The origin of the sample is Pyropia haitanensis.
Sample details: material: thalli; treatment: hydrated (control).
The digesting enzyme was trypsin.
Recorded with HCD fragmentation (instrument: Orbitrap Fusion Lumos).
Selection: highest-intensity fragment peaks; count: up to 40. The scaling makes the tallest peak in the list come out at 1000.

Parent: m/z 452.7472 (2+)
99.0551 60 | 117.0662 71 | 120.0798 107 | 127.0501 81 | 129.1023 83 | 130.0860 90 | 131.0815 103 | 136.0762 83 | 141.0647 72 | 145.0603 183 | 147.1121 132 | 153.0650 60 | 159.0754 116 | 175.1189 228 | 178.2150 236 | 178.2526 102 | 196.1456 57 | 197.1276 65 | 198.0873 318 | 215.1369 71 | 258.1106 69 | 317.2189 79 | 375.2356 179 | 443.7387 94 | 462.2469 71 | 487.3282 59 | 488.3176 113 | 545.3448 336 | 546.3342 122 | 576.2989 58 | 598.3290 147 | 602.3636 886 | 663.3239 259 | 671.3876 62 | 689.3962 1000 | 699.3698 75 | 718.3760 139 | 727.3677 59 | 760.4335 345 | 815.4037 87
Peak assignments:
175.1189	y1 +R
375.2356	y3 +SL
488.3176	y4 +L
545.3448	y5 +G
602.3636	y6 +G
689.3962	y7 +S
760.4335	y8 +A
145.0603	b2 +GS
671.3876	y7-H2O
127.0501	b2-H2O
198.0873	b3-H2O
117.0662	a2
443.7387	parent-H2O(2+)
131.0815	internal SA-CO
141.0647	internal SA-H2O
159.0754	internal SA
Matches: {"GSASGGLSLR": "99%"}
Explained intensity: 64%
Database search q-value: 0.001
Protein match: Uncharacterized protein (I4F81_002785, A0ACC3BS05)
Residues: 46-55
Measured neutral mass: 903.480 Da
Residues the ladder does not order: G1-S2, S8-L9